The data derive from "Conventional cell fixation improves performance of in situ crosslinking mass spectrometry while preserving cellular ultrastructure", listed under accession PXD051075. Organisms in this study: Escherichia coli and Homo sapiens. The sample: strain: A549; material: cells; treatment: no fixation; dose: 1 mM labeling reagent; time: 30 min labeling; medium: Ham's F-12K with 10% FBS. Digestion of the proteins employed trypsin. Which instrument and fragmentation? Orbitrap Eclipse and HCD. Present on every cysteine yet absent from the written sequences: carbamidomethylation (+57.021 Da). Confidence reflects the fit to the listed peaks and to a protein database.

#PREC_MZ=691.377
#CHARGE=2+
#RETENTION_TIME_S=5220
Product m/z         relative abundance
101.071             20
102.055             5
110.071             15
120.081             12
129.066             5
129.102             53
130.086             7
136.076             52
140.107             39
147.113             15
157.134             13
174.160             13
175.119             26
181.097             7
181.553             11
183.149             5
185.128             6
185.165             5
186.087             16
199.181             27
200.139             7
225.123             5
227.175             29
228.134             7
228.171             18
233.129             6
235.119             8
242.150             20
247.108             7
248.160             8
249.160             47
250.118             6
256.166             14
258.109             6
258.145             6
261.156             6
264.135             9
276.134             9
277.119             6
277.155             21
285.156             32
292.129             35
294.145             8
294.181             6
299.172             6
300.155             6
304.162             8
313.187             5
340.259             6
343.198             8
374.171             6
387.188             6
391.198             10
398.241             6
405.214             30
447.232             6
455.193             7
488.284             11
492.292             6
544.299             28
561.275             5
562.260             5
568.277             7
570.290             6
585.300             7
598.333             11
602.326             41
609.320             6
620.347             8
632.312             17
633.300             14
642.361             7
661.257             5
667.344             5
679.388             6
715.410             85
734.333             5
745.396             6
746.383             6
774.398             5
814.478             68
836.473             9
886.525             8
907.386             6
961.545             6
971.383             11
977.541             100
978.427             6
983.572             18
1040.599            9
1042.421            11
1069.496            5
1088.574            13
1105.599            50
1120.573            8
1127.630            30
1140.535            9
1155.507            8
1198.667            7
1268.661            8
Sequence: IYQYVINK[Propionyl]ER (prob. 0.90)
Calculated monoisotopic mass: 1380.7402 Da
Source protein: CTP synthase 1 (CTPS1, P17812)
Position in protein: 93-102
Taxon: Homo sapiens
Neutral mass: 1380.739 Da
Residues the ladder does not order: none
Fragment annotation:
175.119  y1
304.162  y2
488.284  y3
602.326  y4
715.410  y5
814.478  y6
977.541  y7
1105.599  y8
1268.661  y9
277.155  b2
405.214  b3
568.277  b4
667.344  b5
585.300  y4-NH3
1088.574  y8-NH3
544.299  y8-H2O^2+
249.160  a2
200.139  internal IN-CO
228.134  internal IN
264.135  internal YQ-CO
292.129  internal YQ
299.172  internal NK[Propionyl]
391.198  internal QYV
455.193  internal YQY
101.071  imm(Q)
102.055  imm(E)
136.076  imm(Y)